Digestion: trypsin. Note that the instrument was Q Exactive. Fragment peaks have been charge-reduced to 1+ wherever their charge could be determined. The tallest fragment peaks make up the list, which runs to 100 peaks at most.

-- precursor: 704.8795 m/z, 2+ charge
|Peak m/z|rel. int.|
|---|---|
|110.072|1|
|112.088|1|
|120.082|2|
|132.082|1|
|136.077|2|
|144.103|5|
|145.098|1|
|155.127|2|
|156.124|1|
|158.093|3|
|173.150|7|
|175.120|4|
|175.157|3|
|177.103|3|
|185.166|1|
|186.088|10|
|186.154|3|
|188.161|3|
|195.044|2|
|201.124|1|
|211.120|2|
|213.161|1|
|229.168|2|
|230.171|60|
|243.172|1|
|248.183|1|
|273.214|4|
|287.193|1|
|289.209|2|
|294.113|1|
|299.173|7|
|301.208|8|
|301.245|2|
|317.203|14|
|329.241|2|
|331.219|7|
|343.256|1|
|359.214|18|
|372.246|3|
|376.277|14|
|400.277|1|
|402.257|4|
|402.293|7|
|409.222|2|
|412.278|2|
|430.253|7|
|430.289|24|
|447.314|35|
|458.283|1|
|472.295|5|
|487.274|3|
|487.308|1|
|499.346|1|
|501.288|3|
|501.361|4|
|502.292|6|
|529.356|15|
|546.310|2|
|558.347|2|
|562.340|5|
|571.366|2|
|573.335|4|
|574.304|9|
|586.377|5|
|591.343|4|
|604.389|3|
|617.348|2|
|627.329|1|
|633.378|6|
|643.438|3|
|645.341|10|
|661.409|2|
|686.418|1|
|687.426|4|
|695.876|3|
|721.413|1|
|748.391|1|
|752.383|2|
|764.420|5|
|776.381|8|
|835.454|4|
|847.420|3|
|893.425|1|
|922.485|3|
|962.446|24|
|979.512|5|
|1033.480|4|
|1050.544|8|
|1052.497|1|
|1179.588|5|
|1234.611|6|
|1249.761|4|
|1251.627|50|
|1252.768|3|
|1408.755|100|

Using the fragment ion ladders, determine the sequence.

With m/z 704.8795 and charge 2+, the precursor has a neutral mass of 1407.744 Da.

Start at 19.018 (water plus a proton) and follow the y series from the C-terminus:
y1 376.277: +357.259 = K(+229.16)
y2 447.314: +71.037 = A
y3 562.340: +115.026 = D
y4 633.378: +71.038 = A
y5 764.420: +131.042 = M
y6 835.454: +71.034 = A
y7 922.485: +87.031 = S
y8 979.512: +57.027 = G
y9 1050.544: +71.032 = A
End of the y ladder to MH+: 358.21 = E with the terminal +229.16

b ions in order from the N-terminus, measured from a proton (1.007):
b1 359.214: +358.207 = E with the terminal +229.16
b2 430.253: +71.039 = A
b3 487.274: +57.021 = G
b4 574.304: +87.030 = S
b5 645.341: +71.037 = A
b6 776.381: +131.040 = M
b7 847.420: +71.039 = A
b8 962.446: +115.026 = D
b9 1033.480: +71.034 = A
Last b -> MH+ - H2O (whole peptide): 357.26 = K(+229.16)

So the match is [TMT6plex]-EAGSAMADAK[TMT6plex], and its mass works out to 1407.743 Da.

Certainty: 0.99
Explained peaks:
m/z 230.171: cleaved tag
m/z 331.219: a1
m/z 359.214: b1
m/z 376.277: y1
m/z 402.257: a2
m/z 409.222: y6-H2O^2+
m/z 430.253: b2
m/z 430.289: y2-NH3
m/z 447.314: y2
m/z 487.274: b3
m/z 546.310: a4
m/z 562.340: y3
m/z 574.304: b4
m/z 617.348: a5
m/z 627.329: b5-H2O
m/z 633.378: y4
m/z 645.341: b5
m/z 695.876: p-H2O^2+
m/z 748.391: a6
m/z 764.420: y5
m/z 776.381: b6
m/z 835.454: y6
m/z 847.420: b7
m/z 922.485: y7
m/z 962.446: b8
m/z 979.512: y8
m/z 1033.480: b9
m/z 1050.544: y9
m/z 1408.755: p